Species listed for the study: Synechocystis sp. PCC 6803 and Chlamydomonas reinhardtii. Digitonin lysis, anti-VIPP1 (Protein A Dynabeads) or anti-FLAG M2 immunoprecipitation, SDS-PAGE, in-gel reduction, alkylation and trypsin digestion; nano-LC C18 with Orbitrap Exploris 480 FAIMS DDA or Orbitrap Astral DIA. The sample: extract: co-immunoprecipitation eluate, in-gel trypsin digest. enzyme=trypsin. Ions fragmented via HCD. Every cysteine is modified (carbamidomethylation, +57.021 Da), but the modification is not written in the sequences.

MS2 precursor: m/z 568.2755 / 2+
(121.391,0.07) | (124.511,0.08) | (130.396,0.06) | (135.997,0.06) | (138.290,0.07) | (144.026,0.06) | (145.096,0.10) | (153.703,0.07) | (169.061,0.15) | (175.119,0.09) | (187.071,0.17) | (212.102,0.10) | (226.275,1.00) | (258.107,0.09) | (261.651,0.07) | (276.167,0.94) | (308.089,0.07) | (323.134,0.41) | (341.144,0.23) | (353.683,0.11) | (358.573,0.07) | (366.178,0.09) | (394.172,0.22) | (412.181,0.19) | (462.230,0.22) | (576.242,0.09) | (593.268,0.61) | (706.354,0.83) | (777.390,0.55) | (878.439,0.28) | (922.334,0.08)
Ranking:
1. EGATALMADTR | high
Formula: C45H78N14O18S
Theoretical neutral mass: 1134.5339 Da
Precursor error: +2.2 ppm
Backbone bonds with an ion: 8 of 10
Protein: Metallo-beta-lactamase domain-containing protein (CHLRE_10g431400v5, A8IBA2)
Residues: 42-52
Taxon: Chlamydomonas reinhardtii
Measured neutral mass: 1134.536 Da
Residues the ladder does not order: E1-G2, A8-D9
Peak annotations: 175.119: y(1), 276.167: y(2), 462.230: y(4), 593.268: y(5), 706.354: y(6), 353.683: y(6)^2, 777.390: y(7), 878.439: y(8), 187.071: b(2), 258.107: b(3), 576.242: y(5)-NH3, 169.061: b(2)-H2O, 341.144: b(4)-H2O, 412.181: b(5)-H2O